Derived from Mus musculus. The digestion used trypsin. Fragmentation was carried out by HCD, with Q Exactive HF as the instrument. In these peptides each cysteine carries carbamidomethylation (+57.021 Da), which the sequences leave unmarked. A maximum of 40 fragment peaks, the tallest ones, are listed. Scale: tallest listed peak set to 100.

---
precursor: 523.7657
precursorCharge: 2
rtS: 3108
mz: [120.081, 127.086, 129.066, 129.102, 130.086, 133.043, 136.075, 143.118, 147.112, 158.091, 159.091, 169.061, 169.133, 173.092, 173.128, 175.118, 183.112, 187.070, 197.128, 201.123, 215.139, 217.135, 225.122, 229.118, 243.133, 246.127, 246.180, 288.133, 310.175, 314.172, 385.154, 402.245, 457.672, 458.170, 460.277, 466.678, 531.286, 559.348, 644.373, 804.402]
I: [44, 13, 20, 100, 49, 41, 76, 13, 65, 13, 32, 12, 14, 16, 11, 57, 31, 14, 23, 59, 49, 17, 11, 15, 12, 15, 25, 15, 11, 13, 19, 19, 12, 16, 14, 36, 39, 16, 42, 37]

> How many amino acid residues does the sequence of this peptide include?
8 residues.

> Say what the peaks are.
- 175.118: y1 +R
- 402.245: y3 +NL
- 531.286: y4 +E
- 644.373: y5 +L
- 804.402: y6 +C
- 243.133: b2 +EL
- 158.091: y1-NH3
- 314.172: y5-NH3²⁺
- 225.122: b2-H2O
- 385.154: b3-H2O
- 215.139: a2
- 133.043: C(cam) immonium

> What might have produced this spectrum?
ELCLENLR
Certainty: very strong, 99%
Next best: none

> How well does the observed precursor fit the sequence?
-5.5 ppm, based on a calculated m/z of 523.7686.

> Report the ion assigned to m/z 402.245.
The peak at m/z 402.245 belongs to y3, i.e. the last 3 residues (NLR), charge 1+.